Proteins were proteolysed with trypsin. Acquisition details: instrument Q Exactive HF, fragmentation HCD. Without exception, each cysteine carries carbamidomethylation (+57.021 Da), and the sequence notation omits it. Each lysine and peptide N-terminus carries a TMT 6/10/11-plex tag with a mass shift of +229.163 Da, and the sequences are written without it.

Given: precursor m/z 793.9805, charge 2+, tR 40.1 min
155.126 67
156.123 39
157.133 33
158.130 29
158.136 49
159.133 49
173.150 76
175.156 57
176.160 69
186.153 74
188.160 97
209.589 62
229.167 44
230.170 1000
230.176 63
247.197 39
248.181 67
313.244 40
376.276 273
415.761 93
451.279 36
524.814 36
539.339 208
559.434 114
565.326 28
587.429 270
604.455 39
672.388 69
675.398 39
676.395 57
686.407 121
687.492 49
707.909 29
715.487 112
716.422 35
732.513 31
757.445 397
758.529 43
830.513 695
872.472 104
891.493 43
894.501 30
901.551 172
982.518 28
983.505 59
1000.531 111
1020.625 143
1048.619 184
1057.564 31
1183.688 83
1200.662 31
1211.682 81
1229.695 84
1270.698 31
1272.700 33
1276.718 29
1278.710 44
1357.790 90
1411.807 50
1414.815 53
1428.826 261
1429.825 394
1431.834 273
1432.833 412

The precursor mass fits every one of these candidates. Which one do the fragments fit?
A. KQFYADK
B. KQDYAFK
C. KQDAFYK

Option C: KQDAFYK. Count of matched b and y ions: 6 for A, 8 for B and 14 for C.

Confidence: confident
Peak annotations: 376.28 -> y1, 539.34 -> y2, 686.41 -> y3, 757.45 -> y4, 872.47 -> y5, 1000.53 -> y6, 587.43 -> b1, 715.49 -> b2, 830.51 -> b3, 901.55 -> b4, 451.28 -> b4++, 1048.62 -> b5, 524.81 -> b5++, 1211.68 -> b6, 982.52 -> y6-H2O, 983.51 -> y6-NH3, 559.43 -> a1, 687.49 -> a2, 1020.63 -> a5, 1183.69 -> a6, 230.17 -> tag ion